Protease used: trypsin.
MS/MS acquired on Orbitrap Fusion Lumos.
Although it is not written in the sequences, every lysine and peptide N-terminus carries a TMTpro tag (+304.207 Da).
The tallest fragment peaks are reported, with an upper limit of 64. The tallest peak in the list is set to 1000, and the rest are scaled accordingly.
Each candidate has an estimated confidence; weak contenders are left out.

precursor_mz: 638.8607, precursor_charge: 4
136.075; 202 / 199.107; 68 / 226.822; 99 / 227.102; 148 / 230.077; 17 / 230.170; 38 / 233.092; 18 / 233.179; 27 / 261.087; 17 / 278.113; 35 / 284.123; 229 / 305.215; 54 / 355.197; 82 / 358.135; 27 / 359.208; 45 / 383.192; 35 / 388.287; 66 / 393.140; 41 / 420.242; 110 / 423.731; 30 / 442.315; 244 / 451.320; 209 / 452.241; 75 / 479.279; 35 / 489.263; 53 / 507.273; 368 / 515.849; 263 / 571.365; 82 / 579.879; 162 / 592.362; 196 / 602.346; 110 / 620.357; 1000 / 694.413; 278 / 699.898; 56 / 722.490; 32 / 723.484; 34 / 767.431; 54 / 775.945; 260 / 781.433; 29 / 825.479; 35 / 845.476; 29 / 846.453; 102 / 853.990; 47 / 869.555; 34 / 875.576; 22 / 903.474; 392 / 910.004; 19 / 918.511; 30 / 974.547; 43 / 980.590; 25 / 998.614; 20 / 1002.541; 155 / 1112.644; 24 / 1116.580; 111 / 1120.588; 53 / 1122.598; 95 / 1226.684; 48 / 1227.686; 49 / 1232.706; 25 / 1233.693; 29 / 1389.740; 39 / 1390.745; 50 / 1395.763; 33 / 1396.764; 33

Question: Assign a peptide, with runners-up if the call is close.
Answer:
#1 DSLPEGVYNDQFKK (near certain)

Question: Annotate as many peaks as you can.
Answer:
| m/z | ion |
|---|---|
| 451.32 | y1 |
| 442.32 | y2^2 |
| 515.85 | y3^2 |
| 579.88 | y4^2 |
| 694.41 | y6^2 |
| 775.95 | y7^2 |
| 825.48 | y8^2 |
| 853.99 | y9^2 |
| 918.51 | y10^2 |
| 420.24 | b1 |
| 507.27 | b2 |
| 620.36 | b3 |
| 846.45 | b5 |
| 903.47 | b6 |
| 1002.54 | b7 |
| 571.37 | y4-NH3^2 |
| 767.43 | y7-NH3^2 |
| 845.48 | y9-NH3^2 |
| 910.00 | y10-NH3^2 |
| 489.26 | b2-H2O |
| 602.35 | b3-H2O |
| 479.28 | a2 |
| 592.36 | a3 |
| 974.55 | a7 |
| 199.11 | PE-CO internal |
| 227.10 | PE internal |
| 230.08 | ND internal |
| 278.11 | YN internal |
| 284.12 | PEG internal |
| 358.14 | NDQ internal |
| 383.19 | PEGV internal |
| 393.14 | YND internal |
| 136.08 | imm Y |
| 305.22 | tag ion |

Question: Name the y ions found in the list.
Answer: y1, y2, y3, y4, y6, y7, y8, y9 and y10.

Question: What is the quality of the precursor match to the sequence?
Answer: Theoretical m/z 638.8599; mass error +1.3 ppm.

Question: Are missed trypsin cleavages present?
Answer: The peptide has 1, after K13.

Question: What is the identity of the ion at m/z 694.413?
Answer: m/z 694.413 is due to y6^2, that is, the last 6 residues (NDQFKK), charge 2+.